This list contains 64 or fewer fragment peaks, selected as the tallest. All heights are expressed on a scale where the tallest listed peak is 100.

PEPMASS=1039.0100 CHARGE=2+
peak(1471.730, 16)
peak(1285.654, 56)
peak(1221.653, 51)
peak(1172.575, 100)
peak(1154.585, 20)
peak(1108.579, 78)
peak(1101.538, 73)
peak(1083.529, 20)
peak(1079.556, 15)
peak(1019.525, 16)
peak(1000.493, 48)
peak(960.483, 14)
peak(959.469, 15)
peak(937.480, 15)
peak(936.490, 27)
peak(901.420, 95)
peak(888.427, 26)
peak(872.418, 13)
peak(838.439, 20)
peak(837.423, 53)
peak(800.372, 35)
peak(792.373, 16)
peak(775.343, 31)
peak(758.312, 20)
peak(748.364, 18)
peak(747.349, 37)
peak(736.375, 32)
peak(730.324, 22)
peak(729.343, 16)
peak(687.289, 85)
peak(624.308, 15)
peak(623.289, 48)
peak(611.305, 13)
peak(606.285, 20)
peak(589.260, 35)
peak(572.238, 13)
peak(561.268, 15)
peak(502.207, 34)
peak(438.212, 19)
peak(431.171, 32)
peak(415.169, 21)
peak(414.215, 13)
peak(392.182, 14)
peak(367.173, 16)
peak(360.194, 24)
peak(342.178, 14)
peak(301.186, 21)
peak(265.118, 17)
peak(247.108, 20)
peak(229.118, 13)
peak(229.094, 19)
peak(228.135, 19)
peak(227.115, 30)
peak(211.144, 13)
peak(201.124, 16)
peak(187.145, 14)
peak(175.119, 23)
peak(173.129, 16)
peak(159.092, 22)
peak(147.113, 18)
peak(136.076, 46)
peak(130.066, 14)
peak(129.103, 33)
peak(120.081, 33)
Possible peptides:
#1 YTLNNWLATVTLGQAGM(ox)HA, 99%
Calculated monoisotopic mass: 2076.0099 Da
Mass error: -2.1 ppm
Source protein: Mitochondrial import receptor subunit TOM40 homolog (TOMM40, O96008)
Protein's organism: Homo sapiens
Measured neutral mass: 2076.005 Da
Assignments: 227.115 = y2, 431.171 = y4, 502.207 = y5, 687.289 = y7, 800.372 = y8, 901.420 = y9, 1000.493 = y10, 1101.538 = y11, 1172.575 = y12, 1285.654 = y13, 1471.730 = y14, 736.375 = y14²⁺, 265.118 = b2, 606.285 = b5, 792.373 = b6, 367.173 = y4-CH4SO, 438.212 = y5-CH4SO, 623.289 = y7-CH4SO, 837.423 = y9-CH4SO, 936.490 = y10-CH4SO, 1083.529 = y11-H2O, 1108.579 = y12-CH4SO, 1154.585 = y12-H2O, 1221.653 = y13-CH4SO, 247.108 = b2-H2O, 360.194 = b3-H2O, 589.260 = b5-NH3, 775.343 = b6-NH3, 888.427 = b7-NH3, 959.469 = b8-NH3, 173.129 = int TV-CO, 201.124 = int TV, 228.135 = int LN, 229.094 = int NN, 342.178 = int LNN, 414.215 = int NWL, 415.169 = int NNW, 136.076 = immonium Y, 159.092 = immonium W

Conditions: Origin (species): Homo sapiens. Recorded for this sample: run type: fraction series; strain: HEK293; material: cells; dose: 250 µg peptide; fraction: 06. The method of fragmentation was HCD.